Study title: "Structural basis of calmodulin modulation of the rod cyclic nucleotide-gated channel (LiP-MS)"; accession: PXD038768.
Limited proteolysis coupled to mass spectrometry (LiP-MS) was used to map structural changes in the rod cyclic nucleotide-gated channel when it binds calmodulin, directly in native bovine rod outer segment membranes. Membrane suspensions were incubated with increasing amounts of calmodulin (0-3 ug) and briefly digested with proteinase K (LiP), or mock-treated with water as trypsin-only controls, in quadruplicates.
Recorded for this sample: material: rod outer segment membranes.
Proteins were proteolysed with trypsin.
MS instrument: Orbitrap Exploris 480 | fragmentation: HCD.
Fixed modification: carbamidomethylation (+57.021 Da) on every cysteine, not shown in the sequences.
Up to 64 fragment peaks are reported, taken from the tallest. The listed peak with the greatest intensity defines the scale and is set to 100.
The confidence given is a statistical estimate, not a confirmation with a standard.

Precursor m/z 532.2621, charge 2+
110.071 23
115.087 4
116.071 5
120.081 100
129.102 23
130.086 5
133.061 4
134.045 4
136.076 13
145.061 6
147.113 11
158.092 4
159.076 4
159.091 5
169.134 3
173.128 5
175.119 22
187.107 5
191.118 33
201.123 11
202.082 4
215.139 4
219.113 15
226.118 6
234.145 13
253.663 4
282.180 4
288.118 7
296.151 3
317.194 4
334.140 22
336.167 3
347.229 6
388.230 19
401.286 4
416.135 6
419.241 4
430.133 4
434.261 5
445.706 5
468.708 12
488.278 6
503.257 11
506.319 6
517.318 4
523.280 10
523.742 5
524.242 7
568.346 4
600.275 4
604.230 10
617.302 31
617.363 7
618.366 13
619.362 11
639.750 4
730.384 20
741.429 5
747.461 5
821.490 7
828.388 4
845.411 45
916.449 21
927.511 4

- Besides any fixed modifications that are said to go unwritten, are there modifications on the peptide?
  No, none to report.

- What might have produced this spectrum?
  FADLNDAAAR
Match probability: 99%
Also possible: n/a

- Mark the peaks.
  120.081 is F immonium, 158.092 is y1-NH3, 175.119 is y1, 191.118 is a2, 219.113 is b2, 317.194 is y3, 334.140 is b3, 388.230 is y4, 503.257 is y5, 600.275 is y6-NH3, 617.302 is y6, 730.384 is y7, 828.388 is y8-NH3, 845.411 is y8, 916.449 is y9

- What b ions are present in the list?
  b2 and b3.

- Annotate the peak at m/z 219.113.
  Ion: b2. m/z: 219.113. Corresponds to the first 2 residues (FA), charge 1+.

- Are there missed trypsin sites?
  No missed cleavages.

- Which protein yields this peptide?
  Glial fibrillary acidic protein (GFAP, Q28115), residues 257 to 266.